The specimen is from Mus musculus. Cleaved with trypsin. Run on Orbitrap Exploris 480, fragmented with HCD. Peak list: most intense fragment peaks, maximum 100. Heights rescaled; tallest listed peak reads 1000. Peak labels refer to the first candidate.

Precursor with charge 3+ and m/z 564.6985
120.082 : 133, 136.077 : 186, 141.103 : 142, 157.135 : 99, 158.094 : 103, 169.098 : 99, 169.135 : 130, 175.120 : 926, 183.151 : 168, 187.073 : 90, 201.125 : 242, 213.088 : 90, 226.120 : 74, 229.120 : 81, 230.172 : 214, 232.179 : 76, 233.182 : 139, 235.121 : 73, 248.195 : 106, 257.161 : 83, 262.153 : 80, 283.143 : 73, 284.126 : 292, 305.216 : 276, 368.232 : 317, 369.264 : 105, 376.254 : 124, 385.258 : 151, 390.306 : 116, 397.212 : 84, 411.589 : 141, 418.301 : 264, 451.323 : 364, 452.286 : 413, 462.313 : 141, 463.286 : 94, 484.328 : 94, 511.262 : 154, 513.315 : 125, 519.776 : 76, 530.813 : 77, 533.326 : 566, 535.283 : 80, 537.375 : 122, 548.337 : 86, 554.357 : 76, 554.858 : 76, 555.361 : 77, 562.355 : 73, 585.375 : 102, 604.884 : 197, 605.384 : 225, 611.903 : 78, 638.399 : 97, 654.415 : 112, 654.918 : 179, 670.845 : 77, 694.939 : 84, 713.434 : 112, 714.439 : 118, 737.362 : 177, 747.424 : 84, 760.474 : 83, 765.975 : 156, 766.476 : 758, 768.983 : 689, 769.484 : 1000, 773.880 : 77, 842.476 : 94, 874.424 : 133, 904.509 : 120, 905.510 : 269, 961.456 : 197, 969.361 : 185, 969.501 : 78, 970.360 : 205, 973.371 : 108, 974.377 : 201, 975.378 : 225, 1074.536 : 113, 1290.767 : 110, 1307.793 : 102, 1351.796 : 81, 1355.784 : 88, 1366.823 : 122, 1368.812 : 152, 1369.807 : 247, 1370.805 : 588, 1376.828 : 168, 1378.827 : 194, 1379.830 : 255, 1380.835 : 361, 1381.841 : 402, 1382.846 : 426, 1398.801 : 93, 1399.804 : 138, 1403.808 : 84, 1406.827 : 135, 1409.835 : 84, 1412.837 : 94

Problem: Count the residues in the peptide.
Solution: Its length is 9 residues.

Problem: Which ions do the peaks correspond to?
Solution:
y1 +R 175.120
y3 +PI 385.258
y4 +V 484.328
y5 +T 585.375
y6 +Q 713.434
y7 +E 842.476
b1 +(tmtpro)-I 418.301
b4^2 +K(tmtpro)EQ 554.357
b5^2 +T 604.884
b6^2 +V 654.415
y1-NH3 158.094
y3-NH3 368.232
a1 390.306
tag ion 305.216
b4^2 iso1 554.858
b4^2 iso2 555.361
b5^2 iso1 605.384
b6^2 iso1 654.918

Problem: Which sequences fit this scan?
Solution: (tmtpro)-IK(tmtpro)EQTVPIR
Probability: 99%

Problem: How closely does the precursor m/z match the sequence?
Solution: The calculated m/z is 564.6936, so the error is +8.6 ppm.

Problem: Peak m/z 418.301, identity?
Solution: m/z 418.301 is identified as b1, representing the first residue (I), charge 1+.

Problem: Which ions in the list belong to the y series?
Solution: y1, y3, y4, y5, y6 and y7.